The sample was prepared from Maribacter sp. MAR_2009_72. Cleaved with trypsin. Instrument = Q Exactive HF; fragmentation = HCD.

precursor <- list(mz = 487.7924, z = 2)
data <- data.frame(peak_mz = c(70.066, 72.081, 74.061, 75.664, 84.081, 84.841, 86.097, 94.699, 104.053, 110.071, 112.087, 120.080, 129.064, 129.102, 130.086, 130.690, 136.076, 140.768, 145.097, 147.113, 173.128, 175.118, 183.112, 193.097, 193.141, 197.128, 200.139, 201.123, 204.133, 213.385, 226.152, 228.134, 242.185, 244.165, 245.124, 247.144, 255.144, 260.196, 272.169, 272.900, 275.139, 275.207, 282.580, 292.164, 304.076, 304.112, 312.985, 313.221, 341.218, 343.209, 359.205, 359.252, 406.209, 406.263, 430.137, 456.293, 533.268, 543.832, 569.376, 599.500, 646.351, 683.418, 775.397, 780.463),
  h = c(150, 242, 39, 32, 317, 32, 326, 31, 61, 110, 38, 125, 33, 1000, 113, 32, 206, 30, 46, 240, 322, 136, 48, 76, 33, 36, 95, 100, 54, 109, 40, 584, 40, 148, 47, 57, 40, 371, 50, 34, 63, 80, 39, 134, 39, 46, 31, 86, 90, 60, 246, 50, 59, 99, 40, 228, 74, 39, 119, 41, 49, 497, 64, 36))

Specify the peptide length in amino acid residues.
8 amino acid residues.

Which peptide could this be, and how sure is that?
YKNIIAPR (high); YKNILAPR (very low)

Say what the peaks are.
y1	175.118
y2	272.169
y3	343.209
y4	456.293
y5	569.376
y6	683.418
y7++	406.263
b2	292.164
b3	406.209
y2-NH3	255.144
b2-NH3	275.139
int. NII	341.218
immonium P	70.066
immonium K-NH3	84.081
immonium L/I	86.097
immonium R-NH3	112.087
immonium Y	136.076